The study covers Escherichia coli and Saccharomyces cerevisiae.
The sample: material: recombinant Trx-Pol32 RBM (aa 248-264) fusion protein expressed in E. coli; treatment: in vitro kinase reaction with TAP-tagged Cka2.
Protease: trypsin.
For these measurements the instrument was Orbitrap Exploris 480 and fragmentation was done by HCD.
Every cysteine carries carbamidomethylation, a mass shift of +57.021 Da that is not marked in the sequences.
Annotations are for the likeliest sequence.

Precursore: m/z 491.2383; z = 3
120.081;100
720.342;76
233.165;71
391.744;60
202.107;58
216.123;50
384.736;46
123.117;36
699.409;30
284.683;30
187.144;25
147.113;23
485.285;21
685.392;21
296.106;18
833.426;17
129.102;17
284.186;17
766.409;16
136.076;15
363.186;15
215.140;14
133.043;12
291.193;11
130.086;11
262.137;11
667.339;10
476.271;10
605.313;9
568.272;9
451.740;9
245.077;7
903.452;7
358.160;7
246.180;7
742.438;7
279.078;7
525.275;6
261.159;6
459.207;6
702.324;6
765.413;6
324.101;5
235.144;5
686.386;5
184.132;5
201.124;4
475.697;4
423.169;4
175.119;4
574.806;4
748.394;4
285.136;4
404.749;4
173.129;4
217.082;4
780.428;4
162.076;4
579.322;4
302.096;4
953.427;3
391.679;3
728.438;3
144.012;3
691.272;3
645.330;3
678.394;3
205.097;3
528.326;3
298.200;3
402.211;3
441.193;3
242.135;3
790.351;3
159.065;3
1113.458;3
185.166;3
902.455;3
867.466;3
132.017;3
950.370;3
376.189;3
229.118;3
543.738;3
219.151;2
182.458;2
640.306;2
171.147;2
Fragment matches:
147.113,y_1
246.180,y_2
765.413,y_6
451.740,y_7++
525.275,y_8++
574.806,y_9++
324.101,b_2
423.169,b_3
950.370,b_7
475.697,b_7++
1113.458,b_8
129.102,y_1-H2O
130.086,y_1-NH3
748.394,y_6-NH3
133.043,a_1
296.106,a_2
120.081,imm(F)
136.076,imm(Y)
Candidates, best first:
1) CYVFHQDYIVK (prob. 95%)
PTMs: only the fixed ones
Monoisotopic mass: 1470.6966 Da
Precursor mass error: -2.4 ppm
Explained intensity: 23%
Backbone bonds with an ion: 8 of 10
Order not fixed by the main ion series: C1-Y2, Q6-D7